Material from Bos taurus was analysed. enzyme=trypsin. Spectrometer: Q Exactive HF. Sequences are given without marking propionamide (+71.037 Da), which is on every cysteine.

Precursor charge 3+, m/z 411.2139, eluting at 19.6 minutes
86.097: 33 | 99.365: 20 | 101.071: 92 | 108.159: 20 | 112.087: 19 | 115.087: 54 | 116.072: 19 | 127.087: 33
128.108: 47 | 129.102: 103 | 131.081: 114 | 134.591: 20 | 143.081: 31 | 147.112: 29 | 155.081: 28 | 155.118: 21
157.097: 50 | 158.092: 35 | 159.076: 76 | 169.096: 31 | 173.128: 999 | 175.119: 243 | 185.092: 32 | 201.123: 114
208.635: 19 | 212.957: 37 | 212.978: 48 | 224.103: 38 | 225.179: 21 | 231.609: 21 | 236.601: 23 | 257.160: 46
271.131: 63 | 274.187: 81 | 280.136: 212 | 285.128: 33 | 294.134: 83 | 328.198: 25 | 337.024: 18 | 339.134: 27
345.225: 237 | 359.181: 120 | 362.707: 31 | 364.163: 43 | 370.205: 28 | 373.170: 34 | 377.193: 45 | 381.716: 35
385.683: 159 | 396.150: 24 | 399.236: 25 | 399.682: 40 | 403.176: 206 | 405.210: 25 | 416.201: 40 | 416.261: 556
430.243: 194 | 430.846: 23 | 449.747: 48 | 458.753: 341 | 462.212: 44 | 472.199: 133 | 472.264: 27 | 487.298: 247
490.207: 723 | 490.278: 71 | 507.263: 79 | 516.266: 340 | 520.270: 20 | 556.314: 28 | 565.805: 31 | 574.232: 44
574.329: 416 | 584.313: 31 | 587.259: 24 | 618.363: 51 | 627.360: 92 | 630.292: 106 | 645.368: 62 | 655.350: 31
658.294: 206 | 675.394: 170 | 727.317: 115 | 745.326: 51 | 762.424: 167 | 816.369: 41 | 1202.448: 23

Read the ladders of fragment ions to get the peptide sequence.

For precursor m/z 411.2139 and charge 3+: neutral mass 1230.620 Da.

y-ion series, C-terminus onward, starting at 19.018 (water plus a proton):
y1 175.119: +156.101 = R
y2 274.187: +99.068 = V
y3 345.225: +71.038 = A
y4 416.261: +71.036 = A
y5 487.298: +71.037 = A
y6 574.329: +87.031 = S
y7 645.368: +71.039 = A
The gap from the last y ion to the whole peptide (MH+) is 586.26, which corresponds to a stretch of undetermined residues

Take a proton (1.007) as the start and read the b series from the N-terminus:
b ion 403.176: +402.169 = a stretch of undetermined residues
b ion 490.207: +87.031 = S
b ion 587.259: +97.052 = P
b ion 658.294: +71.035 = A
b ion 745.326: +87.032 = S
b ion 816.369: +71.043 = A

The steps fix [gap 402.169]SPASAAAVR, where a mass stands for residues that they leave open.

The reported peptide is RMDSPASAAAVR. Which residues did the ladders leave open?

RMD accounts for the 402.169 gap (calc. 402.169).
The whole peptide comes to 1230.614 Da, against 1230.620 measured.

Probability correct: 0.99
Assigned peaks:
112.087	imm(R-NH3)
115.087	int(AA-CO)
131.081	int(AS-CO)
143.081	int(AA)
157.097	int(SP-CO)
158.092	y1-NH3
159.076	int(AS)
169.096	int(PA)
175.119	y1
185.092	int(SP)
208.635	y4^2
236.601	b4-H2O^2
257.160	y2-NH3
274.187	y2
285.128	b5-H2O^2
294.134	b5^2
328.198	y3-NH3
345.225	y3
359.181	y11^3
362.707	y8-H2O^2
364.163	b7-H2O^2
373.170	b7^2
399.236	y4-NH3
399.682	b8-H2O^2
403.176	b3
405.210	prec-H2O^3
416.261	y4
462.212	a4
472.199	b4-H2O
487.298	y5
490.207	b4
556.314	y6-H2O
574.329	y6
587.259	b5
627.360	y7-H2O
645.368	y7
658.294	b6
727.317	b7-H2O
745.326	b7
816.369	b8